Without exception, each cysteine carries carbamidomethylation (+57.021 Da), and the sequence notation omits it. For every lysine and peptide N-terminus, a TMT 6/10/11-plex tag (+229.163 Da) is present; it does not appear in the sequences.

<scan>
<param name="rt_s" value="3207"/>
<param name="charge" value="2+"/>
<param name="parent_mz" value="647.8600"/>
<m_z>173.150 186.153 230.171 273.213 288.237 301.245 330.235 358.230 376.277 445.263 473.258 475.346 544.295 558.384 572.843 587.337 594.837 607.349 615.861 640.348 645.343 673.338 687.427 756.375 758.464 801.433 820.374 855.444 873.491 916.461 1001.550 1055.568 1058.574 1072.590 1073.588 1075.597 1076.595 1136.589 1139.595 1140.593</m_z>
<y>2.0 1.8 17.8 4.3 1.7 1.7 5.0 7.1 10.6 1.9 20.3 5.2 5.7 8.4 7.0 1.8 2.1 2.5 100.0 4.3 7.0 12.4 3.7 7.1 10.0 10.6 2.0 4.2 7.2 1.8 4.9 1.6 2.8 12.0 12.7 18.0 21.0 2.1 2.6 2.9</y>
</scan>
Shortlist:
1. QDAEM(+15.99)VK, 0.99
Modified residues: oxidation on M5
Calculated mass: 1293.7004 Da
Precursor error: +3.9 ppm
Intensity explained: 66%
Backbone bonds with an ion: 6 of 6
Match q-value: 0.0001
Source protein: Probable glycine dehydrogenase (decarboxylating) subunit 2 (gcvPB, B8FT30)
Precursor neutral mass: 1293.705 Da
Order taken from the database: none
Peak labels:
615.861 prec-CH4SO^2+
473.258 b2
230.171 tag ion
673.338 b4
376.277 y1
758.464 y5-CH4SO
558.384 y3-CH4SO
873.491 y6-CH4SO
756.375 b5-CH4SO
358.230 b1
645.343 a4
544.295 b3
475.346 y2
330.235 a1
855.444 b6-CH4SO
687.427 y4-CH4SO
820.374 b5
445.263 a2

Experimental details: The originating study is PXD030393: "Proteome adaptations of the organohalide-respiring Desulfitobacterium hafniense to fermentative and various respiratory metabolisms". Sample organism: Desulfitobacterium hafniense DCB-2. Protease used: trypsin. Acquisition: HCD on Orbitrap Fusion Lumos.